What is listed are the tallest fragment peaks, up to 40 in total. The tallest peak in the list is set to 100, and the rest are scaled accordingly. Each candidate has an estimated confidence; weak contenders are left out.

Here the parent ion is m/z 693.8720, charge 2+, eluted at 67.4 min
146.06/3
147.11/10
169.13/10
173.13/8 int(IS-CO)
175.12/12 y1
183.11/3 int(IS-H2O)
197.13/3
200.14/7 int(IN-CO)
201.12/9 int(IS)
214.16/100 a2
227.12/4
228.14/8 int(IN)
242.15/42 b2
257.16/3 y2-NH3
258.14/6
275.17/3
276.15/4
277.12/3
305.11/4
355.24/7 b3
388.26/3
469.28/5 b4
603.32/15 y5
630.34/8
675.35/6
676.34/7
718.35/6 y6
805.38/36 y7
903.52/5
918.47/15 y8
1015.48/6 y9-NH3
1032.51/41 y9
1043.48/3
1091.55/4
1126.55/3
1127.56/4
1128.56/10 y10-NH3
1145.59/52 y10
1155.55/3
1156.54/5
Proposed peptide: [Carbamidomethyl]-AIINISDNTNVR
Est. probability: 70%
Not ruled out: -

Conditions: Organism: Bombyx mori. Experimental condition: material: whole animal; time: pupa, day 3 post-pupation; stage: pupa. The enzyme used for digestion was trypsin. Instrument: Orbitrap Exploris 480, HCD.